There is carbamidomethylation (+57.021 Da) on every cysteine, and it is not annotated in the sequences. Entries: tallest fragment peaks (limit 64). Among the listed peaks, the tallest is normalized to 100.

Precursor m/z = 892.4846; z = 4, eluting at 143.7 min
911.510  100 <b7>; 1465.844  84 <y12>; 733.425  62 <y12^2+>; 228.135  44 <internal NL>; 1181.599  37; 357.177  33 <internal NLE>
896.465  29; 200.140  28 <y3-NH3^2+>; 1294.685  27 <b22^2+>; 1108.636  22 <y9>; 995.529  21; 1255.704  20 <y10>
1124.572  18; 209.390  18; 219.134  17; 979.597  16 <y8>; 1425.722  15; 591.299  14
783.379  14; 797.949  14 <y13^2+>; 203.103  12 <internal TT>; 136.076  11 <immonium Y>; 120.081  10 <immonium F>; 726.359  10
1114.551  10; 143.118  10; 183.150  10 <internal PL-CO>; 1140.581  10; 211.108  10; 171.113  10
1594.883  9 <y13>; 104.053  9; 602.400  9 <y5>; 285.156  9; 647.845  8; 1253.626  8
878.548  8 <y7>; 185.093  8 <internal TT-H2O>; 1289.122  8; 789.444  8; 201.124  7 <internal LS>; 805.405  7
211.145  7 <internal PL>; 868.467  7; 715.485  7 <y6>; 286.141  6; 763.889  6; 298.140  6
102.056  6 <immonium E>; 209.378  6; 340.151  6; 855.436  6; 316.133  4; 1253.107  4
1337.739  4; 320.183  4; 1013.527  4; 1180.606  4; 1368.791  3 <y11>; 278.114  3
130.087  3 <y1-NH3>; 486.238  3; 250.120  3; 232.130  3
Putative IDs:
1. KWNLLQQQTTTTSSKNLEPLFETYLSVLRK | good, 90%
Elemental formula: C161H260N42O49; Monoisotopic mass: 3565.9144 Da; Explained intensity: 60%; Protein's organism: Homo sapiens; Precursor neutral mass: 3565.909 Da; Order not fixed by the main ion series: K1-Q7, Q8-L17, S26-K30

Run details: Species of origin: Homo sapiens. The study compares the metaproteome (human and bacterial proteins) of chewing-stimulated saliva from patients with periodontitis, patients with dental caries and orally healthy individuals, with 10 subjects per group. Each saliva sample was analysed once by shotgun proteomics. Conditions of this sample: material: stimulated saliva; extract: LysC and trypsin digest; method: nano-LC C18 reversed phase, Q Exactive HF, top12 DDA HCD. Fragmentation was carried out by HCD.